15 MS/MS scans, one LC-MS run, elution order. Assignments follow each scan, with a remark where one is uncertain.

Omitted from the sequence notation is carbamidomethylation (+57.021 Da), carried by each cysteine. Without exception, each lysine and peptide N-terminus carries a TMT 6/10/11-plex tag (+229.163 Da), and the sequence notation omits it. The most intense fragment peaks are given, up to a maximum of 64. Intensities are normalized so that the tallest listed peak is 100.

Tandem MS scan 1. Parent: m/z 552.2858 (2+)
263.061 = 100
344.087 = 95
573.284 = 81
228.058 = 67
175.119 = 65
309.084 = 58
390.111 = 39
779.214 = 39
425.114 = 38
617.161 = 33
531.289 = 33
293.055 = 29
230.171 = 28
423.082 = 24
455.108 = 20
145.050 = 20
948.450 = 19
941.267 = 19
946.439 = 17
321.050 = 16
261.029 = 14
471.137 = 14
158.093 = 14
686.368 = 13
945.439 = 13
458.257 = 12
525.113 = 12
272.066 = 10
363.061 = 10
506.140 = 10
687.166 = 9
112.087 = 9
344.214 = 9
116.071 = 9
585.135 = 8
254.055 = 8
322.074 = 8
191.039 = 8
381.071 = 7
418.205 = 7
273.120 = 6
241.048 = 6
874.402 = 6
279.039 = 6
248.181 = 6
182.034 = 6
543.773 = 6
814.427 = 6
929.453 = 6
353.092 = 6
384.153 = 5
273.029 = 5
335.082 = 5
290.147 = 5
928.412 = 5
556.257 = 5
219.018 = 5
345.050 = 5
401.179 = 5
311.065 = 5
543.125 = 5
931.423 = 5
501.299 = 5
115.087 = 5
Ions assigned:
175.119	y1 +R
290.147	y2 +D
418.205	y3 +Q
531.289	y4 +I
344.214	b1 +N
458.257	b2 +N
573.284	b3 +D
686.368	b4 +I
814.427	b5 +Q
929.453	b6 +D
158.093	y1-NH3
273.120	y2-NH3
401.179	y3-NH3
556.257	b3-NH3
543.773	prec-NH3++
112.087	imm(R-NH3)
230.171	cleaved tag
Best hit: NNDIQDR 99%
Elemental formula: C41[13C]4H75N14[15N]O17; Calculated mass: 1102.5570 Da; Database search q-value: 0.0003

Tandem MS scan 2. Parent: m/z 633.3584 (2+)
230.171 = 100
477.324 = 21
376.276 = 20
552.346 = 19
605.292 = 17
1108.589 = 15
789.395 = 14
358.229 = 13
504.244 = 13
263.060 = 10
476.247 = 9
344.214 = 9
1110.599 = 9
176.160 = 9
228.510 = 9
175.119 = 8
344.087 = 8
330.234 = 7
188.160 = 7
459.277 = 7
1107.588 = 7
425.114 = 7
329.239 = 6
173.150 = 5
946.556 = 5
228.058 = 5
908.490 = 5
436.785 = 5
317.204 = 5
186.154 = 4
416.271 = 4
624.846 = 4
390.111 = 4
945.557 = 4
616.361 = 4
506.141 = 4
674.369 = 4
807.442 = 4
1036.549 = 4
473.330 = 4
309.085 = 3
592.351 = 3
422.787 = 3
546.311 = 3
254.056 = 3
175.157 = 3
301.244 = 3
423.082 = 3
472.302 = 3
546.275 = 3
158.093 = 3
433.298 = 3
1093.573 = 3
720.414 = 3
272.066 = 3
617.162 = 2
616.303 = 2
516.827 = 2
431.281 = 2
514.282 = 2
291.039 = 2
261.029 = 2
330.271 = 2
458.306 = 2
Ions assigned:
376.276	y1 +K
477.324	y2 +T
592.351	y3 +D
720.414	y4 +Q
807.442	y5 +S
908.490	y6 +T
358.229	b1 +Q
459.277	b2 +T
546.311	b3 +S
674.369	b4 +Q
789.395	b5 +D
330.234	a1
431.281	a2
624.846	prec-NH3++
230.171	cleaved tag
Best hit: QTSQDTK 99%
Elemental formula: C47[13C]8H94N12[15N]2O19; Calculated mass: 1264.7029 Da; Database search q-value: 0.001

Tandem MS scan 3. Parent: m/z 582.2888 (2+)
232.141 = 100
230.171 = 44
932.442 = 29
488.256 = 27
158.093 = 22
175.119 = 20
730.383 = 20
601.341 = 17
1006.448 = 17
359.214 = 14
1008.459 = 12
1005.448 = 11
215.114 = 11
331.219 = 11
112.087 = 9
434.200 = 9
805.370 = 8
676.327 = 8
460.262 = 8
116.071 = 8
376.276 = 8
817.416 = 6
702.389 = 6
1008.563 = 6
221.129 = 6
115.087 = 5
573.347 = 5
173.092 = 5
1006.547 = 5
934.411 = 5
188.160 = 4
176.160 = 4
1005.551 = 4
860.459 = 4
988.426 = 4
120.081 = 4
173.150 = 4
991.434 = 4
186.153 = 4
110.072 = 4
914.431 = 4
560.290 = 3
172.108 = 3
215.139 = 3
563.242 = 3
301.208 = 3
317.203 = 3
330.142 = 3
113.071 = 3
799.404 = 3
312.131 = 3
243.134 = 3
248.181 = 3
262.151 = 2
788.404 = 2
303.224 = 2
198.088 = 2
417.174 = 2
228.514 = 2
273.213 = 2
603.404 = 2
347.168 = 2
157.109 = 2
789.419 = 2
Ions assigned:
175.119	y1 +R
232.141	y2 +G
347.168	y3 +D
434.200	y4 +S
563.242	y5 +E
676.327	y6 +L
805.370	y7 +E
359.214	b1 +E
488.256	b2 +E
601.341	b3 +L
730.383	b4 +E
817.416	b5 +S
932.442	b6 +D
157.109	y1-H2O
158.093	y1-NH3
215.114	y2-NH3
330.142	y3-NH3
417.174	y4-NH3
799.404	b5-H2O
914.431	b6-H2O
331.219	a1
460.262	a2
573.347	a3
702.389	a4
789.419	a5
215.139	EL-CO internal
243.134	EL internal
112.087	imm(R-NH3)
230.171	cleaved tag
Best hit: EELESDGR 99%
Elemental formula: C44[13C]4H79N12[15N]O20; Calculated mass: 1162.5669 Da; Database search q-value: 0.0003

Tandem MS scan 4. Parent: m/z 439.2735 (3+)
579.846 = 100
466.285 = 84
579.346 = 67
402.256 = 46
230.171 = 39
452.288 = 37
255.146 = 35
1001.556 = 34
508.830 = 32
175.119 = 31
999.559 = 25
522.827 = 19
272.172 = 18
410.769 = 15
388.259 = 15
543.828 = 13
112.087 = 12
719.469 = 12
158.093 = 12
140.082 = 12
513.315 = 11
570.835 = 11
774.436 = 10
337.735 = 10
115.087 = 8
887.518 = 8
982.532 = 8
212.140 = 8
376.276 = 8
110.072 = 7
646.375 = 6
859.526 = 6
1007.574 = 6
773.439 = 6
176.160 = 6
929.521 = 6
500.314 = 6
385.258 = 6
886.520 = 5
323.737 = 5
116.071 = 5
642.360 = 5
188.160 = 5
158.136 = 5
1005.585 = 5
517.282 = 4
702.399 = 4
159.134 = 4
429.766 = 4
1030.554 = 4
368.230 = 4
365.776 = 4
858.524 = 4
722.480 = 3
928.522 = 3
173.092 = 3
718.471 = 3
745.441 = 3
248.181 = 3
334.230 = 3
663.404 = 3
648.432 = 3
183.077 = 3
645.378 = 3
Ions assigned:
175.119	y1 +R
272.172	y2 +P
385.258	y3 +L
513.315	y4 +Q
642.360	y5 +E
500.314	y6++ +K
337.735	b2++ +SK
402.256	b3++ +E
466.285	b4++ +Q
522.827	b5++ +L
158.093	y1-NH3
255.146	y2-NH3
368.230	y3-NH3
112.087	imm(R-NH3)
230.171	cleaved tag
Best hit: SKEQLPR 99%
Elemental formula: C52[13C]8H104N14[15N]2O16; Calculated mass: 1314.8025 Da; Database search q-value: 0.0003

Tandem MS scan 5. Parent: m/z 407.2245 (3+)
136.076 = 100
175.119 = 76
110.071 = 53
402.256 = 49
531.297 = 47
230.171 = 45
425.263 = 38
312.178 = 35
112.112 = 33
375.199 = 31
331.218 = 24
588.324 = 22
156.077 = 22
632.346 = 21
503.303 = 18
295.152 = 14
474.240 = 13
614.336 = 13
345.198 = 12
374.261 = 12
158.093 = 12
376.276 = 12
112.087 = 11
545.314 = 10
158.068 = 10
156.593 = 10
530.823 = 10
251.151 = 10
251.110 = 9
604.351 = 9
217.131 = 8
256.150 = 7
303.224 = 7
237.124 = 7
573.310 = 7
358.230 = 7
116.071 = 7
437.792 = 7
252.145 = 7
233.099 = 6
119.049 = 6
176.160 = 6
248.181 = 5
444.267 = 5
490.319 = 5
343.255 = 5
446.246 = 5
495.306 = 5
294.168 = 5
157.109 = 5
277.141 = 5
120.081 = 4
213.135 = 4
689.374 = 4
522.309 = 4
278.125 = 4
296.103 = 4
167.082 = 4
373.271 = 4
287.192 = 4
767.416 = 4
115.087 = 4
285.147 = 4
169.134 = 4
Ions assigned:
175.119	y1 +R
312.178	y2 +H
156.593	y2++
425.263	y3 +L
213.135	y3++
588.324	y4 +Y
689.374	y5 +T
331.218	b1 +T
402.256	b2 +A
531.297	b3 +E
632.346	b4 +T
157.109	y1-H2O
158.093	y1-NH3
294.168	y2-H2O
295.152	y2-NH3
614.336	b4-H2O
303.224	a1
374.261	a2
503.303	a3
604.351	a4
251.151	LH internal
110.071	imm(H)
112.087	imm(R-NH3)
136.076	imm(Y)
230.171	cleaved tag
Best hit: TAETYLHR 99%
Elemental formula: C51[13C]4H87N14[15N]O16; Calculated mass: 1218.6560 Da; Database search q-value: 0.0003

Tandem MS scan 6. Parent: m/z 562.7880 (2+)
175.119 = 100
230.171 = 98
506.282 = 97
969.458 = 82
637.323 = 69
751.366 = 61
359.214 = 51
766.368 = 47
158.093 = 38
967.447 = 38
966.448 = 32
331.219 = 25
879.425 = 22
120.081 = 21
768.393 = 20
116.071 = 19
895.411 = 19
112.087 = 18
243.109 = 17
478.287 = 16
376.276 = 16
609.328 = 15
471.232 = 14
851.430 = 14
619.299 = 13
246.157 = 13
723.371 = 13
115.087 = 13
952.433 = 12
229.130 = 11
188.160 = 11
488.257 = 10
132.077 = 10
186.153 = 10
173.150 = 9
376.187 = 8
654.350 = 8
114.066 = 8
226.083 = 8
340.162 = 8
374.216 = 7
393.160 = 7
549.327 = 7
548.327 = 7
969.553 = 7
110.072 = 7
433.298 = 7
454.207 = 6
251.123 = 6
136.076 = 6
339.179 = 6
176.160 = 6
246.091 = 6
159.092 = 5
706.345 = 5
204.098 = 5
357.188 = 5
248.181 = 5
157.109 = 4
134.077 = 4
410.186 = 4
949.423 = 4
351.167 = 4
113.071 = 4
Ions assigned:
175.119	y1 +R
246.157	y2 +A
374.216	y3 +Q
488.257	y4 +N
619.299	y5 +M
766.368	y6 +F
359.214	b1 +E
506.282	b2 +F
637.323	b3 +M
751.366	b4 +N
879.425	b5 +Q
157.109	y1-H2O
158.093	y1-NH3
229.130	y2-NH3
357.188	y3-NH3
471.232	y4-NH3
331.219	a1
478.287	a2
609.328	a3
723.371	a4
851.430	a5
243.109	NQ internal
246.091	MN internal
393.160	FMN internal
112.087	imm(R-NH3)
120.081	imm(F)
230.171	cleaved tag
Best hit: EFMNQAR 99%
Elemental formula: C45[13C]4H78N13[15N]O14S; Calculated mass: 1123.5647 Da; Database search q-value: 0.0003

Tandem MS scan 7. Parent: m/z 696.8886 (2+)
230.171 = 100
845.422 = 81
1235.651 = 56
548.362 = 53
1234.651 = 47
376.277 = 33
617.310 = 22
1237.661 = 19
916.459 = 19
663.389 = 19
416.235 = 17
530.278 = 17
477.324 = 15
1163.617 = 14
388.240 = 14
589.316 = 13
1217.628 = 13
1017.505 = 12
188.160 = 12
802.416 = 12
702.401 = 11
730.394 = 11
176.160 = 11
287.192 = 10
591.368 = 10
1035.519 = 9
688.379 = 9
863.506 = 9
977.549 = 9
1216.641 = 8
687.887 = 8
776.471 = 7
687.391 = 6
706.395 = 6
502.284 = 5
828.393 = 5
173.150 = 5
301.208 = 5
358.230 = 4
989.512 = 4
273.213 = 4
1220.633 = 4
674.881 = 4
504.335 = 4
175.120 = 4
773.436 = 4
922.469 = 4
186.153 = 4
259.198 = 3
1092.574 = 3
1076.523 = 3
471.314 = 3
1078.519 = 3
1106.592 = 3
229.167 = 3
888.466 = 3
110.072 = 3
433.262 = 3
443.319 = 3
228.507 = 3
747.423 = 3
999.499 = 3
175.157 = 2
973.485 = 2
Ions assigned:
376.277	y1 +K
504.335	y2 +Q
591.368	y3 +S
706.395	y4 +D
922.469	y6 +TD
1092.574	y8 +GL
301.208	b1 +A
358.230	b2 +G
471.314	b3 +L
687.391	b5 +TD
802.416	b6 +D
1017.505	b8 +SQ
999.499	b8-H2O
273.213	a1
443.319	a3
989.512	a8
687.887	prec-H2O++
688.379	prec-NH3++
230.171	cleaved tag
Best hit: AGLTDDSQK 99%
Elemental formula: C53[13C]8H103N13[15N]2O21; Calculated mass: 1391.7662 Da; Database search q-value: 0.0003

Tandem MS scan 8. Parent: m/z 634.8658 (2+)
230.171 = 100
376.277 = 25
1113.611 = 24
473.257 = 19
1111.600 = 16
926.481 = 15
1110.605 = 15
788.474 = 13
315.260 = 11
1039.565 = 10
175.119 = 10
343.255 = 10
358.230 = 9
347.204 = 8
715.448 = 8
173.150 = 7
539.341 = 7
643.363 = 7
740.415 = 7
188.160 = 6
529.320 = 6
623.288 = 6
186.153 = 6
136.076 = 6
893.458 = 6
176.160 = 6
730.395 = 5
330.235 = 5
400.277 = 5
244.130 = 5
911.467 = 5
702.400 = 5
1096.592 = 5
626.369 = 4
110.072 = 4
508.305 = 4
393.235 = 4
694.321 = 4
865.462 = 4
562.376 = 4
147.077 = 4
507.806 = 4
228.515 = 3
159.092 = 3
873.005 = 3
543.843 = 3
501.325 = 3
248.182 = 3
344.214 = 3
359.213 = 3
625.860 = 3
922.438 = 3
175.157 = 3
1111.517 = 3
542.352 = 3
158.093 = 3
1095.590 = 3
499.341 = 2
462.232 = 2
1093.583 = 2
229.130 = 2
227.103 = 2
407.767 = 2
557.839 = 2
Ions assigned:
376.277	y1 +K
539.341	y2 +Y
626.369	y3 +S
740.415	y4 +N
926.481	y6 +GE
343.255	b1 +L
400.277	b2 +G
529.320	b3 +E
643.363	b4 +N
730.395	b5 +S
893.458	b6 +Y
315.260	a1
501.325	a3
702.400	a5
865.462	a6
625.860	prec-H2O++
136.076	imm(Y)
230.171	cleaved tag
Best hit: LGENSYK 98%
Elemental formula: C51[13C]8H95N11[15N]2O17; Calculated mass: 1267.7178 Da; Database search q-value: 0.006

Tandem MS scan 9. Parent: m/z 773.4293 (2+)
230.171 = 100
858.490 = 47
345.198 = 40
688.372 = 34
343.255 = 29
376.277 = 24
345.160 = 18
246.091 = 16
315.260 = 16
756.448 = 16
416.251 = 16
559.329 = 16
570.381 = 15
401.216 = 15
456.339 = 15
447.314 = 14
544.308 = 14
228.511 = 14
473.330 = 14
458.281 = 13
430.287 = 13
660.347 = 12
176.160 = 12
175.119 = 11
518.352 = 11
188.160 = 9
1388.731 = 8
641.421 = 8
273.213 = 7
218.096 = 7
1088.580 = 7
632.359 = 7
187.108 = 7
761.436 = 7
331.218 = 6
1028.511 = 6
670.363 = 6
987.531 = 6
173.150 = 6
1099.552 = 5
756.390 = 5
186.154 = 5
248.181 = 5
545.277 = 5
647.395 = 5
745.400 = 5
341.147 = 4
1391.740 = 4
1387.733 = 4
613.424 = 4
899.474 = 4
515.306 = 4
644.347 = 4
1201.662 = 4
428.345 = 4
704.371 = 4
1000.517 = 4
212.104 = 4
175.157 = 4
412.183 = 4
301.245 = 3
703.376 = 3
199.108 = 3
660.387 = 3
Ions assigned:
376.277	y1 +K
447.314	y2 +A
518.352	y3 +A
647.395	y4 +E
761.436	y5 +N
858.490	y6 +P
987.531	y7 +E
1088.580	y8 +T
1201.662	y9 +I
345.198	b1 +D
458.281	b2 +I
559.329	b3 +T
688.372	b4 +E
899.474	b6 +PN
1028.511	b7 +E
1099.552	b8 +A
670.363	b4-H2O
430.287	a2
1000.517	a7
341.147	EPN internal
412.183	PNEA internal
230.171	cleaved tag
Best hit: DITEPNEAAK 99%
Elemental formula: C61[13C]8H114N14[15N]2O23; Calculated mass: 1544.8452 Da; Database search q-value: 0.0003

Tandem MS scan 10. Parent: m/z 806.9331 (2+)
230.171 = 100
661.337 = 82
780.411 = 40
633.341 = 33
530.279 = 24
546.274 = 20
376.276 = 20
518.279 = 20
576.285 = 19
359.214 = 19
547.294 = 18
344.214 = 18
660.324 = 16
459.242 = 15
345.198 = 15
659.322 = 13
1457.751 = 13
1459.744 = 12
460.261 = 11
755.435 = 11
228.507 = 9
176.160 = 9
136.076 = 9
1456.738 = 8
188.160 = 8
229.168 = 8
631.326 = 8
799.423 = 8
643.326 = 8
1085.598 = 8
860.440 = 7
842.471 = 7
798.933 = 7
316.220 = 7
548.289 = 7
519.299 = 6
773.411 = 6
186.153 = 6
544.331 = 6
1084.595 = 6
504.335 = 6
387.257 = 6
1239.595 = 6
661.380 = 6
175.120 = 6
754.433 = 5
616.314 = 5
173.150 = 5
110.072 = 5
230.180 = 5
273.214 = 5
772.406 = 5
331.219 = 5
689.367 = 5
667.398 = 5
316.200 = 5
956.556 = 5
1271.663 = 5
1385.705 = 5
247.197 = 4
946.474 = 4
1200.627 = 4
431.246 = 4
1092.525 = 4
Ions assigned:
376.276	y1 +K
504.335	y2 +Q
667.398	y3 +Y
754.433	y4 +S
344.214	b1 +N
530.279	b3 +AD
659.322	b4 +E
772.406	b5 +L
946.474	b7 +SS
316.220	a1
387.257	a2
631.326	a4
136.076	imm(Y)
230.171	cleaved tag
Best hit: NADELSSYQK 98%
Elemental formula: C64[13C]8H115N15[15N]2O24; Calculated mass: 1611.8510 Da; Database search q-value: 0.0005

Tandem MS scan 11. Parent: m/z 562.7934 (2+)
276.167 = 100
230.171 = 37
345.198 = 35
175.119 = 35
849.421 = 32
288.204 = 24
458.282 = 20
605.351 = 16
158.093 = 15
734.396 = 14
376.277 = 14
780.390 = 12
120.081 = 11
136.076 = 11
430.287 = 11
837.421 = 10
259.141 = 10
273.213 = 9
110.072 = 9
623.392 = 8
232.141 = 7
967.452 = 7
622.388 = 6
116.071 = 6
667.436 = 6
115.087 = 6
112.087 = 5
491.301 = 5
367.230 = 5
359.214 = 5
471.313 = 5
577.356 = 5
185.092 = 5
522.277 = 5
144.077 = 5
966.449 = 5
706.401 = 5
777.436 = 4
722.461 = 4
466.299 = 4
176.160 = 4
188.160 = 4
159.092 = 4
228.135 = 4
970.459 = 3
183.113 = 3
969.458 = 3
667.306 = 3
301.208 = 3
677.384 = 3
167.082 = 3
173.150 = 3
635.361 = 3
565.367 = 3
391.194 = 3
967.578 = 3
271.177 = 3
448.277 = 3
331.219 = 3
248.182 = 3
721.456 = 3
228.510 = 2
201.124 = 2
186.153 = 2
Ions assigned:
175.119	y1 +R
276.167	y2 +T
391.194	y3 +D
667.306	y5 +FE
780.390	y6 +I
345.198	b1 +D
458.282	b2 +I
605.351	b3 +F
734.396	b4 +E
849.421	b5 +D
158.093	y1-NH3
259.141	y2-NH3
430.287	a2
577.356	a3
706.401	a4
112.087	imm(R-NH3)
120.081	imm(F)
230.171	cleaved tag
Best hit: DIFEDTR 98%
Elemental formula: C46[13C]4H78N11[15N]O17; Calculated mass: 1123.5712 Da; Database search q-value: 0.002

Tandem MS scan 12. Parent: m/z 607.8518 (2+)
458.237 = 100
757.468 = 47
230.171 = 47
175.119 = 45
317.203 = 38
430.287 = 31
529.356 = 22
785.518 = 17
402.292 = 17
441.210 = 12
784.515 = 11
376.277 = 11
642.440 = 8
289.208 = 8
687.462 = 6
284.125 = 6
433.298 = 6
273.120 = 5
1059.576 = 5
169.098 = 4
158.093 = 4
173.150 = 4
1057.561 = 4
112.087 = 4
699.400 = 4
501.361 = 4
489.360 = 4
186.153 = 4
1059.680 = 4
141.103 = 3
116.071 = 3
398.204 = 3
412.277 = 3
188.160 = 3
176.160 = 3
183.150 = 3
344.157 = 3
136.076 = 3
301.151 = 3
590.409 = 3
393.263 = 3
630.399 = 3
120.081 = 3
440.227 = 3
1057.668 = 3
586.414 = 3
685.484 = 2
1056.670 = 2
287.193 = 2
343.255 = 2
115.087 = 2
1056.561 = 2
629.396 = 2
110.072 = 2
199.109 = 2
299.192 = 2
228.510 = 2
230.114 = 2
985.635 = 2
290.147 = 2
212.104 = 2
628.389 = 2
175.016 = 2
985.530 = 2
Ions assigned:
175.119	y1 +R
290.147	y2 +D
458.237	y4 +PA
317.203	b1 +S
430.287	b2 +I
529.356	b3 +V
642.440	b4 +L
757.468	b5 +D
158.093	y1-NH3
273.120	y2-NH3
344.157	y3-NH3
440.227	y4-H2O
441.210	y4-NH3
412.277	b2-H2O
289.208	a1
402.292	a2
501.361	a3
141.103	PA-CO internal
169.098	PA internal
284.125	DPA internal
112.087	imm(R-NH3)
230.171	cleaved tag
Best hit: SIVLDPADR 99%
Elemental formula: C50[13C]4H92N13[15N]O17; Calculated mass: 1213.6869 Da; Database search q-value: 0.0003

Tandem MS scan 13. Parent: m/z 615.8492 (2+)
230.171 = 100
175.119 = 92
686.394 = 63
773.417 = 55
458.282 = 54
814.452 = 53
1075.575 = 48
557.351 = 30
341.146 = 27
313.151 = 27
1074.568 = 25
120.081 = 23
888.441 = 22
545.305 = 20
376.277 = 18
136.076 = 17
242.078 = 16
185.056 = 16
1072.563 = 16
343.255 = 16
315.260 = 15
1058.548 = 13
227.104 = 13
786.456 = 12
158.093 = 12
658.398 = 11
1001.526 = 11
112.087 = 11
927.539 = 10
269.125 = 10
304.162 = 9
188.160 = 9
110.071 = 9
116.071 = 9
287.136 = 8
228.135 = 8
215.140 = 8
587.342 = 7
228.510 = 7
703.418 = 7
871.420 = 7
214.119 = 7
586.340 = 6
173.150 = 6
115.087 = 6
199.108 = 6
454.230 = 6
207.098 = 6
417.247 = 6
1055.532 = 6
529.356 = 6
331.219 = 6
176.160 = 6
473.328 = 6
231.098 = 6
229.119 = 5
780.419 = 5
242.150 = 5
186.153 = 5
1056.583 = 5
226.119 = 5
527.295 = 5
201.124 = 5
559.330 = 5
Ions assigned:
175.119	y1 +R
304.162	y2 +E
417.247	y3 +L
545.305	y4 +Q
773.417	y6 +VE
888.441	y7 +D
343.255	b1 +L
458.282	b2 +D
557.351	b3 +V
686.394	b4 +E
814.452	b5 +Q
927.539	b6 +L
1056.583	b7 +E
158.093	y1-NH3
287.136	y2-NH3
527.295	y4-H2O
871.420	y7-NH3
315.260	a1
529.356	a3
658.398	a4
786.456	a5
201.124	VE-CO internal
229.119	VE internal
242.150	QL internal
112.087	imm(R-NH3)
230.171	cleaved tag
Best hit: LDVEQLER 99%
Elemental formula: C50[13C]4H92N13[15N]O18; Calculated mass: 1229.6819 Da; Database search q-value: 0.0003

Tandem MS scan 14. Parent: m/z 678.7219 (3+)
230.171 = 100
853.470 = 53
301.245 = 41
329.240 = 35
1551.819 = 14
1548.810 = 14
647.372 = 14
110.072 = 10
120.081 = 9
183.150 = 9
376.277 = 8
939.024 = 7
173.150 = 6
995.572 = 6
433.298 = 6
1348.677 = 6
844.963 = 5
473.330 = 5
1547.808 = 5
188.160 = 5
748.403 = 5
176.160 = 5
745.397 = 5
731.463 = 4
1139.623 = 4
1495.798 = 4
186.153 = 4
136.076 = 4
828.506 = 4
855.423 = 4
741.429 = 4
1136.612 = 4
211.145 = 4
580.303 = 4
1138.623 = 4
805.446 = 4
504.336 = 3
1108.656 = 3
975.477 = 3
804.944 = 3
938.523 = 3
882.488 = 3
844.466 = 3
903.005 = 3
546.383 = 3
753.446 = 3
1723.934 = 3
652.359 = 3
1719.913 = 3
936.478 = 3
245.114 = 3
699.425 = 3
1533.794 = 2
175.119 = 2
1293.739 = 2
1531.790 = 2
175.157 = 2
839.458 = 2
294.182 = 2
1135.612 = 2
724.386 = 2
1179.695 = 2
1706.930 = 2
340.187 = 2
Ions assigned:
175.119	y1 +R
741.429	y6
1138.623	y9 +HYP
1495.798	y12 +IFP
748.403	y12++
853.470	y14++ +IP
329.240	b1 +V
1293.739	b9
647.372	b9++
724.386	y6-NH3
844.466	y14-H2O++
844.963	y14-NH3++
301.245	a1
110.072	imm(H)
120.081	imm(F)
136.076	imm(Y)
230.171	cleaved tag
1139.623	y9 iso1
Best hit: VIPIFPHYPLIPNER 40%; or another sequence or form 60%

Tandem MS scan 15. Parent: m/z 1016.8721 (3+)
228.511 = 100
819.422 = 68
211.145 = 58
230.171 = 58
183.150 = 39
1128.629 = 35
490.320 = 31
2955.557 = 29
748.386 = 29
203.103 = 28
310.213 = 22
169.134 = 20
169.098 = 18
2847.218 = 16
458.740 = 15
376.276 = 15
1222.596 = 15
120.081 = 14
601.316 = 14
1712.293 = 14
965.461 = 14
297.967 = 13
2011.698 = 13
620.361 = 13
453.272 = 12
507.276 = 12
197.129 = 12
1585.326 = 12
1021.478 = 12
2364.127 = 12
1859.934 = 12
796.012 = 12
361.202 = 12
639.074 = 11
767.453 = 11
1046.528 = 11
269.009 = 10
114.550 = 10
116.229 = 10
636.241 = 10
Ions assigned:
376.276	y1 +K
490.320	y2 +N
601.316	b3 +QEN
748.386	b4 +F
819.422	b5 +A
1128.629	b8 +PVL
310.213	PVL internal
453.272	PIIE internal
120.081	imm(F)
230.171	cleaved tag
Best hit: QENFAPVLPIIEYEDLDETINK 90%
Elemental formula: C133[13C]8H220N28[15N]2O44; Calculated mass: 3047.6109 Da; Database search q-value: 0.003

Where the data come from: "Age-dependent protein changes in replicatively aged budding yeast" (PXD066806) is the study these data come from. This one is from Saccharomyces cerevisiae. The study asks which nuclear proteins change in abundance in the earliest stages of replicative aging in budding yeast. Nuclei from young daughter cells (about 0-2 generations) and moderately aged mother cells (about 6-7 generations) from mini-chemostat aging devices were compared by TMT proteomics, with 5 biological replicates per group multiplexed together. Conditions of this sample: strain: BY4743 (diploid); material: isolated nuclei. Digestion enzyme: trypsin. Spectrometer: Q Exactive.